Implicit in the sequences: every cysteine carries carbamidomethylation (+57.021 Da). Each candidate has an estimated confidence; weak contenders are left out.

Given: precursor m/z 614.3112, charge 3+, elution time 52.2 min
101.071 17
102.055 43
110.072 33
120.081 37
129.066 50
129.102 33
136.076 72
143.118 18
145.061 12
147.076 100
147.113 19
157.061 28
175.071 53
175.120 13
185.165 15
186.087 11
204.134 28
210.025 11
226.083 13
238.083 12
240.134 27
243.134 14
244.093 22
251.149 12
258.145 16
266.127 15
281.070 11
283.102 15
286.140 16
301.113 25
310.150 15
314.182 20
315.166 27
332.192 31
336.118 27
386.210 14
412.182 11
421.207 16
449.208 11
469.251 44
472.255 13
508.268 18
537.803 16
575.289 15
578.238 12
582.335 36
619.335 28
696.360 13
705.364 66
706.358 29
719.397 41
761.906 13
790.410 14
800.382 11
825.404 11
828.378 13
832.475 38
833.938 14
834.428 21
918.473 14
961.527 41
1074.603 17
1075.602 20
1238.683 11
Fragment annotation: Q immonium (101.071), E immonium (102.055), H immonium (110.072), y1-H2O (129.102), Y immonium (136.076), SG internal (145.061), a2 (147.076), y1 (147.113), b2-H2O (157.061), b2 (175.071), QG internal (186.087), y2 (204.134), SGL-H2O internal (240.134), LE internal (243.134), b3-H2O (244.093), LH internal (251.149), SGL internal (258.145), HQ internal (266.127), LGD internal (286.140), b4-H2O (301.113), y3-H2O (314.182), y3-NH3 (315.166), y3 (332.192), GDY internal (336.118), y4 (469.251), y8-H2O++ (472.255), y9++ (537.803), y5 (582.335), y10++ (619.335), y12-H2O++ (696.360), y12++ (705.364), y6 (719.397), y13++ (761.906), y14++ (790.410), y15-NH3++ (825.404), y7 (832.475), y15++ (833.938), y8 (961.527), y9 (1074.603), y9 iso1 (1075.602)
Proposed peptide: SSSGLGDYLELHIHQGK
Reliability: 99%
Modifications: none; Chemical formula: C80H125N23O27; Theoretical neutral mass: 1839.9115 Da; Share of listed intensity explained: 73%; Bond coverage: 14 of 16; Measured neutral mass: 1839.912 Da; Termini: one end was not made by the enzyme

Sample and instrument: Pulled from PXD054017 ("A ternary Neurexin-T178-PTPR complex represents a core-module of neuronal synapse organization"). The study's record names Mus musculus and Rattus norvegicus. Proteins were proteolysed with trypsin.